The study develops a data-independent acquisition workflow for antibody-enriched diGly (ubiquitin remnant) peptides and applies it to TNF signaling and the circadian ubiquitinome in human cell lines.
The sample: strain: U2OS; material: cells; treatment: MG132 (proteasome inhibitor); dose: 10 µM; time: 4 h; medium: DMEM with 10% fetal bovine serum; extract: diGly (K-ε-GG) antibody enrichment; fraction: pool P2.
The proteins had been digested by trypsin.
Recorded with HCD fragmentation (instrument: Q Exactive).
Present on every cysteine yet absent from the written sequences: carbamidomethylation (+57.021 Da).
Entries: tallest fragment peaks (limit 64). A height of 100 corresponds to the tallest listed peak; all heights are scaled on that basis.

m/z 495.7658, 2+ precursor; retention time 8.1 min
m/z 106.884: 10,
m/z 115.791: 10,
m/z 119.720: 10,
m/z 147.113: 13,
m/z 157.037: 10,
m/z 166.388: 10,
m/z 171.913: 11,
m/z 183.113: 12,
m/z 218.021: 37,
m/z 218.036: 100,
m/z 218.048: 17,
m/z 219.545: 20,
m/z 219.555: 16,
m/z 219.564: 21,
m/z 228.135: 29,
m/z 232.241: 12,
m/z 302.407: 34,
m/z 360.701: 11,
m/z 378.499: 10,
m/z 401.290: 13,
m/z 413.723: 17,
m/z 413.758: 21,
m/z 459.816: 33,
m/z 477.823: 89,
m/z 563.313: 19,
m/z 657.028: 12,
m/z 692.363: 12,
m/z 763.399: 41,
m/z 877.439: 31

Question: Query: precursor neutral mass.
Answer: The neutral mass is 989.517 Da, from (m/z − 1.00728) × 2.

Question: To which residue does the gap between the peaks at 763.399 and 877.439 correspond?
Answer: The peaks are 114.040 apart, matching asparagine (N) with residue mass 114.043.

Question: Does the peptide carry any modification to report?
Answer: Yes, it carries a diglycine remnant of ubiquitin on K5.

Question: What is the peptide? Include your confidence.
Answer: INAEK(+114.04)SSK - very high, 98%

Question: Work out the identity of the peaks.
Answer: y1 (147.113), b2 (228.135), y4 (563.313), y5 (692.363), y6 (763.399), y7 (877.439)